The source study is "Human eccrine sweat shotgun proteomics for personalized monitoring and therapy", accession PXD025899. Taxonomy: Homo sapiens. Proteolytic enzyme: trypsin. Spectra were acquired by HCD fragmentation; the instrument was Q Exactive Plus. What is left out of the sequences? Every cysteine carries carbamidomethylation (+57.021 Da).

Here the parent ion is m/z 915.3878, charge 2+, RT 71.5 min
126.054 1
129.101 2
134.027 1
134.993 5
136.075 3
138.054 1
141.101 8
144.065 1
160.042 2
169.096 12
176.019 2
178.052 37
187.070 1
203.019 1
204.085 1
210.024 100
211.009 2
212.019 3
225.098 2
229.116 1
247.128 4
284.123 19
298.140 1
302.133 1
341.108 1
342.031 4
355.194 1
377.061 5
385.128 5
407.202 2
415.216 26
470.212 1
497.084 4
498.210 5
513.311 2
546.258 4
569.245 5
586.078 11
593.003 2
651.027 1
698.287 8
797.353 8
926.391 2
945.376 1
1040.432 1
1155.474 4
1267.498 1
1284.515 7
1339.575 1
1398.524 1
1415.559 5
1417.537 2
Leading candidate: SHCIAEVENDEMPADL
Confidence in the match: confident
PTMs: only the fixed ones | Elemental formula: C74H116N20O30S2 | Monoisotopic mass: 1828.7608 Da | Error: +0.2 ppm | Share of listed intensity explained: 33% | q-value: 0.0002 | Taxon: Homo sapiens | Order not shown by the fragments: S1-H2, P13-A14, D15-L16
Fragment annotation:
225.098	b2+
229.116	y2-H2O+
247.128	y2+
284.123	internal PAD
385.128	b3+
415.216	y4+
470.212	a4+
498.210	b4+
546.258	y5+
569.245	b5+
698.287	b6+
797.353	b7+
926.391	b8+
1040.432	b9+
1155.474	b10+
1267.498	b11-NH3+
1284.515	b11+
1398.524	b12-NH3+
1415.559	b12+